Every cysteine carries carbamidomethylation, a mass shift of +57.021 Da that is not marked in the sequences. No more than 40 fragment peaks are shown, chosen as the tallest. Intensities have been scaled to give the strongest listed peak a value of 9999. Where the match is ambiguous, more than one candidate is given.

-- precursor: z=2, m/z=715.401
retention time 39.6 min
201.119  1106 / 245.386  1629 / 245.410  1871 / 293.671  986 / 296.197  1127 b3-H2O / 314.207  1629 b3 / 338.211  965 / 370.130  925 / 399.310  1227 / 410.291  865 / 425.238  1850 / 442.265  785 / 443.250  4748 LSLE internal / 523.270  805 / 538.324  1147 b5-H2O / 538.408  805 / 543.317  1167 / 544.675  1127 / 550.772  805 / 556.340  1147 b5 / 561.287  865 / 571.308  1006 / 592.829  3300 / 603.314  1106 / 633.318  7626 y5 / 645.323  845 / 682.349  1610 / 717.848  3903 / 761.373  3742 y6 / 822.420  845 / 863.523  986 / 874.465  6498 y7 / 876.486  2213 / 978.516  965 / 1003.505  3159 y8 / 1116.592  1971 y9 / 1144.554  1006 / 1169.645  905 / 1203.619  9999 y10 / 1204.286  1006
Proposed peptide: LLSLELQEELSR (confidence 99%)
Modified residues: none
Molecular formula: C62H108N16O22
Bond coverage: 6 of 11
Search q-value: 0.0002
Neutral mass: 1428.787 Da

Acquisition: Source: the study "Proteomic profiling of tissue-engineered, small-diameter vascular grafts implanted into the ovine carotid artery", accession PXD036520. The biological material was derived from Ovis aries. Digested with trypsin. The measurements were made on timsTOF Pro.